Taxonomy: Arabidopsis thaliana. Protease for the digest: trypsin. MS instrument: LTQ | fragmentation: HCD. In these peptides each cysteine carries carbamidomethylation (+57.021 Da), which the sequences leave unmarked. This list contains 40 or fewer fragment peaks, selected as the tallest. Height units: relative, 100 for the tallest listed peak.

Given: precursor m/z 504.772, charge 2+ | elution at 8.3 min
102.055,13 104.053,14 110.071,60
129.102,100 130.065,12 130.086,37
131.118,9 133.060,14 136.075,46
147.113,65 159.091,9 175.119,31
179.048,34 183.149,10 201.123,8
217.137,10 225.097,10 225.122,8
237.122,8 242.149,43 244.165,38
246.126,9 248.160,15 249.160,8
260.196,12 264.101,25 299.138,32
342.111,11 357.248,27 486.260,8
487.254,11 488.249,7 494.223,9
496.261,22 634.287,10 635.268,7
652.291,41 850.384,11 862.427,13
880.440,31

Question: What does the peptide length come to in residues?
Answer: It has 9 residues.

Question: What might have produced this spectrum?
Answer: KGSESYPIK (firm, 99%)

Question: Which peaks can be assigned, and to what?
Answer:
m/z 102.06: imm E
m/z 129.10: y1-H2O
m/z 130.09: y1-NH3
m/z 136.08: imm Y
m/z 147.11: y1
m/z 260.20: y2
m/z 357.25: y3
m/z 496.26: precursor-NH3++
m/z 634.29: b6-H2O
m/z 635.27: b6-NH3
m/z 652.29: b6
m/z 862.43: b8
m/z 880.44: y8

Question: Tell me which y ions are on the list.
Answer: y1, y2, y3 and y8.

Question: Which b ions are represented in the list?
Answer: b6 and b8.

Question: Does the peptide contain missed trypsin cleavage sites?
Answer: Yes, 1; the enzyme did not cut after K1.